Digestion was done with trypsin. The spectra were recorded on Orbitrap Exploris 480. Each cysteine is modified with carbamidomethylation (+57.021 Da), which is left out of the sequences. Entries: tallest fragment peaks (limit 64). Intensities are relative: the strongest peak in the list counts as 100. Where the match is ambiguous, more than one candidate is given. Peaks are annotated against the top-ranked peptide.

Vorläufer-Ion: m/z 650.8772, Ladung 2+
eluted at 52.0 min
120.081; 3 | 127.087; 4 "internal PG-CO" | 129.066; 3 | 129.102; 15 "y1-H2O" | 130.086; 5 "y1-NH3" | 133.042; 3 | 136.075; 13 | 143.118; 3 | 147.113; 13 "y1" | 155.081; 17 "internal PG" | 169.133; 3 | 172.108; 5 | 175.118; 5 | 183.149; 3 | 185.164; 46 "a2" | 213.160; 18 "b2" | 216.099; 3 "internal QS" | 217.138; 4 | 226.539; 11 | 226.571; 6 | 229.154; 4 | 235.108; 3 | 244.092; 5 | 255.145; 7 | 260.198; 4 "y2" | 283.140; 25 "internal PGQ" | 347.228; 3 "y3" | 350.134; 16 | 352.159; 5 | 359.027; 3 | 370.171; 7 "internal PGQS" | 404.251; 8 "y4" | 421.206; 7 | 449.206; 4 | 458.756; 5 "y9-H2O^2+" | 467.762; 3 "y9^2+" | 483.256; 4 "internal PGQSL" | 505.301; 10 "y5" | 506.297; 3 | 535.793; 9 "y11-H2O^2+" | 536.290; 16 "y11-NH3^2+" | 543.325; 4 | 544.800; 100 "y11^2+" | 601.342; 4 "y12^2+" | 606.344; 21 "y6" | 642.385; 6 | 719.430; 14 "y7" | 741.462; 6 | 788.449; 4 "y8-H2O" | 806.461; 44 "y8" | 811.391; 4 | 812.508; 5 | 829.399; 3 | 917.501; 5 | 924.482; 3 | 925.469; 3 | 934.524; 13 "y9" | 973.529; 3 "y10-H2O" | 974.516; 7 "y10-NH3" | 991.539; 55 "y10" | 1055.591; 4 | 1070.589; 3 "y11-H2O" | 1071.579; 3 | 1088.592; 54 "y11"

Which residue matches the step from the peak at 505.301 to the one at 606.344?
The distance between the peaks is 101.043, which fits the residue mass of threonine (T), 101.048.

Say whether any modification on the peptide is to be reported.
Modifications to report: none.

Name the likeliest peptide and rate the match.
VLPGQSLTTGSLK 99%

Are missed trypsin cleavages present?
No site was missed.

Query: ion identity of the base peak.
The signal at m/z 544.800 corresponds to y11^2+, namely the last 11 residues (PGQSLTTGSLK), charge 2+.

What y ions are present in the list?
y1, y2, y3, y4, y5, y6, y7, y8, y9, y10, y11 and y12.